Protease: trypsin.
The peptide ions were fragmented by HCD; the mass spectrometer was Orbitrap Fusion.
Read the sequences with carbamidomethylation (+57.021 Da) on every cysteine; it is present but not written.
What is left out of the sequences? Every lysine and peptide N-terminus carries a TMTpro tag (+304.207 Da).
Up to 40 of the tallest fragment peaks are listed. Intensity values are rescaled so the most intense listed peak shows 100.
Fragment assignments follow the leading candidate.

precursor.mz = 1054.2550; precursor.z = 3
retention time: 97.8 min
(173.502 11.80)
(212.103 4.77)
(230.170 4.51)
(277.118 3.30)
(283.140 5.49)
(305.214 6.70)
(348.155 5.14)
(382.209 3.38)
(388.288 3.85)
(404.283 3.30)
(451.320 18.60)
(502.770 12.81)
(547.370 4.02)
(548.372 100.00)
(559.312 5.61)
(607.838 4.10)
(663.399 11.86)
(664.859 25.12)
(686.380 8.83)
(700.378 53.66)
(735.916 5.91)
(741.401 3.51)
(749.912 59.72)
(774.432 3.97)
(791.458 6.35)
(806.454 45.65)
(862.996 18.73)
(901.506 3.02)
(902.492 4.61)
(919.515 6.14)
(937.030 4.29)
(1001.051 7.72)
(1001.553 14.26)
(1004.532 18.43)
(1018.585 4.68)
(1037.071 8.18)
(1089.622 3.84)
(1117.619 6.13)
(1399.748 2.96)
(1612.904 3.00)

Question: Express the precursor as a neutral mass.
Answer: 3159.743 Da = 3 × (m/z − 1.00728).

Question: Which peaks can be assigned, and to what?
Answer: 451.320 y1; 548.372 y2; 663.399 y3; 791.458 y4; 919.515 y5; 1018.585 y6; 1089.622 y7; 1004.532 b6; 502.770 b6++; 1117.619 b7; 559.312 b7++; 607.838 b8++; 664.859 b9++; 1399.748 b10; 700.378 b10++; 749.912 b11++; 806.454 b12++; 862.996 b13++; 1001.051 b15++; 774.432 y4-NH3; 901.506 y5-H2O; 902.492 y5-NH3; 1001.553 y6-NH3; 741.401 b11-NH3++; 212.103 int. PN; 277.118 int. FE; 283.140 int. PNA; 348.155 int. FEA; 382.209 int. PNAV; 305.214 tag ion

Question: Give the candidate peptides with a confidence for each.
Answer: RLEEGDLPNAVLLFEAAVQQDPK (prob. 99%)

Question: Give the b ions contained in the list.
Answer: b6, b7, b8, b9, b10, b11, b12, b13 and b15.

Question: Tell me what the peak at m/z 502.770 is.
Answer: That peak, m/z 502.770, is b6++: the first 6 residues (RLEEGD), charge 2+.

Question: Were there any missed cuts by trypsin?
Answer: After R1; 1 in total.